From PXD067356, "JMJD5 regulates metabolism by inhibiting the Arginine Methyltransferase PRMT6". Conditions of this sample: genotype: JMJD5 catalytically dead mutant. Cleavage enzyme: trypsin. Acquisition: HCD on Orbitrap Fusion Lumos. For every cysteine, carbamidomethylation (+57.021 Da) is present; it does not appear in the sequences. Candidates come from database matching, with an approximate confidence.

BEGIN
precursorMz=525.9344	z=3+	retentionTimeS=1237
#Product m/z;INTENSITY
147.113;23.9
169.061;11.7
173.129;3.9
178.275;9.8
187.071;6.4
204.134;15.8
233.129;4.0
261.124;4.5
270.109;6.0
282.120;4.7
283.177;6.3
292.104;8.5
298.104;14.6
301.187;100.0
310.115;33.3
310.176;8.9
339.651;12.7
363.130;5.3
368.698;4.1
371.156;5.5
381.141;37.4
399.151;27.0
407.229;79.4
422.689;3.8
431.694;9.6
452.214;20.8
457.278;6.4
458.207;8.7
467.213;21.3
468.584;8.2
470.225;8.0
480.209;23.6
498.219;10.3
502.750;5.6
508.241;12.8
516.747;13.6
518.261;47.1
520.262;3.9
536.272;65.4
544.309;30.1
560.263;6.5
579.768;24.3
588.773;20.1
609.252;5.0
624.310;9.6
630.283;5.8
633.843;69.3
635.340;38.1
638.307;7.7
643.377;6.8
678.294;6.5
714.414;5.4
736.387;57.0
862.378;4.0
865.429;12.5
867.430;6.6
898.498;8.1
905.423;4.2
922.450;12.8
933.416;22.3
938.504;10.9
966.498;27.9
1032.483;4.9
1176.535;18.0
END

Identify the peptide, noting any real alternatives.
DGHPRDPSAVSGVPGK
Probability correct: 99%

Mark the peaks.
147.113 (y1 +K); 204.134 (y2 +G); 301.187 (y3 +P); 457.278 (y5 +GV); 544.309 (y6 +S); 643.377 (y7 +V); 714.414 (y8 +A); 898.498 (y10 +PS); 633.843 (y13^2+ +PRD); 468.584 (y14^3+ +H); 310.115 (b3 +DGH); 678.294 (b6 +PRD); 339.651 (b6^2+); 862.378 (b8 +PS); 431.694 (b8^2+); 933.416 (b9 +A); 467.213 (b9^2+); 1032.483 (b10 +V); 516.747 (b10^2+); 560.263 (b11^2+ +S); 1176.535 (b12 +G); 588.773 (b12^2+); 638.307 (b13^2+ +V); 283.177 (y3-18); 292.104 (b3-18); 422.689 (b8-18^2+); 458.207 (b9-18^2+); 579.768 (b12-18^2+); 282.120 (a3); 905.423 (a9); 520.262 (precursor-17^3+); 371.156 (int DPSA); 624.310 (int PRDPSA)